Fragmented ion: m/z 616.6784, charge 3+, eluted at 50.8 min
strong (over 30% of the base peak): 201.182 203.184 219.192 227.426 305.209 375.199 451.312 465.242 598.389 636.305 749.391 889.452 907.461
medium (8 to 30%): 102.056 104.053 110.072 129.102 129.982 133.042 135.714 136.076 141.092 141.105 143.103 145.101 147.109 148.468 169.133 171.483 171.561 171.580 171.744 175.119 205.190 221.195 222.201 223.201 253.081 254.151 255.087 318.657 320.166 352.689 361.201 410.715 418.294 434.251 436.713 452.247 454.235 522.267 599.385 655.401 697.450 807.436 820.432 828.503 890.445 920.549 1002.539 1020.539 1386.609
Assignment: (+304.21)-C(+57.02)GNIASIMVFK(+304.21) (confident, 99%)
Chemical formula: C68[13C]14H138N20[15N]2O21S2 | Explained intensity: 43%
Peak annotations: 104.05 [Imm-M]; 133.04 [Imm-C(cam)]; 451.31 [y1]; 465.24 [b1]; 522.27 [b2]; 598.39 [y2]; 636.31 [b3]; 697.45 [y3]; 749.39 [b4]; 820.43 [b5]; 828.50 [y4]; 889.45 [b6-H2O]; 890.45 [b6-NH3]; 907.46 [b6]; 1002.54 [b7-H2O]; 1020.54 [b7]

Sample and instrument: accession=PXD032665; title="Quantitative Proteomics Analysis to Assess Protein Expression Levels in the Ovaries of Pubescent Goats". Sample origin: Capra hircus. Sample conditions: strain: Anhui white goat; material: ovary; itraq mix: prepubertal and pubertal ovaries. The digest was prepared with trypsin. Source instrument: Q Exactive HF.